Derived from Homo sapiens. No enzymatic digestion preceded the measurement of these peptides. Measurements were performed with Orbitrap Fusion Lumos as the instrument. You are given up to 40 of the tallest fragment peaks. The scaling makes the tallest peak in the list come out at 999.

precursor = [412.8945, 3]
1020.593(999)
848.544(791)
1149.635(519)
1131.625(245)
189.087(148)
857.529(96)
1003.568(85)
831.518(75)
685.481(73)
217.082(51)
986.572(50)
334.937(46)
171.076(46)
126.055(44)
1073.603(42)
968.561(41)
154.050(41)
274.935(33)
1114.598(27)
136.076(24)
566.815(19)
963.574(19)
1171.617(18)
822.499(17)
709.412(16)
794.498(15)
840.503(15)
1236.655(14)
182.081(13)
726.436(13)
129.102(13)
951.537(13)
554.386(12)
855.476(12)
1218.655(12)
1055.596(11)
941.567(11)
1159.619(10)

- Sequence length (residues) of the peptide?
  The peptide has 10 residues.

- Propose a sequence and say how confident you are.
  1. SEGDLRRKLY [99%]

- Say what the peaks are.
  y_8	1020.593
y_6	848.544
y_9	1149.635
y_9-H2O	1131.625
a_2	189.087
y_8-NH3	1003.568
y_6-NH3	831.518
b_2	217.082
Y immonium	136.076
y_7	963.574
y_1	182.081
int LRRK	554.386
b_9	1055.596